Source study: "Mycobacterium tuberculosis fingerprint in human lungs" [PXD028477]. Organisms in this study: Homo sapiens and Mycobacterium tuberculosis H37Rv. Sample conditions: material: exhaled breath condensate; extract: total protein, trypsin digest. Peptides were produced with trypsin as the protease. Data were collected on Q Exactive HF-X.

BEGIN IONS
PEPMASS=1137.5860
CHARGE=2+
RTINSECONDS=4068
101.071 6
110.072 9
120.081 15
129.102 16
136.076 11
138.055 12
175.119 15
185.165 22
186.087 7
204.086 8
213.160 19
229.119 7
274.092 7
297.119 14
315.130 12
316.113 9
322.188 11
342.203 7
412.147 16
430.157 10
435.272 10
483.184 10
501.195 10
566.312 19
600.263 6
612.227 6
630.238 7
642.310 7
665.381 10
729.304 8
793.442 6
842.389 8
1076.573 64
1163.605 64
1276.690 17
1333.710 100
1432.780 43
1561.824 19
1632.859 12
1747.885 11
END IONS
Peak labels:
m/z 101.071: imm Q
m/z 120.081: imm F
m/z 175.119: y1
m/z 185.165: a2
m/z 186.087: int(GQ)
m/z 213.160: b2
m/z 229.119: int(VE)
m/z 297.119: int(EGQ-18)
m/z 315.130: int(EGQ)
m/z 316.113: int(DAE)
m/z 322.188: y2
m/z 342.203: b3
m/z 430.157: int(EGQD)
m/z 435.272: y3
m/z 566.312: y4
m/z 642.310: b6
m/z 665.381: y5
m/z 793.442: y6
m/z 842.389: b8
m/z 1076.573: y8
m/z 1163.605: y9
m/z 1276.690: y10
m/z 1333.710: y11
m/z 1432.780: y12
m/z 1561.824: y13
m/z 1632.859: y14
m/z 1747.885: y15
Plausible peptides:
#1 IVEGQDAEVGLSPWQVMLFR | 99%
Mods: none
Formula: C103H160N26O30S
Theoretical neutral mass: 2273.1514 Da
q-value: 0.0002
Protein match: Prothrombin (F2, P00735)
Position in protein: 367-386
Taxon: Bos taurus
Residues whose order the peaks leave open: I1-V2, G4-Q5, P13-W14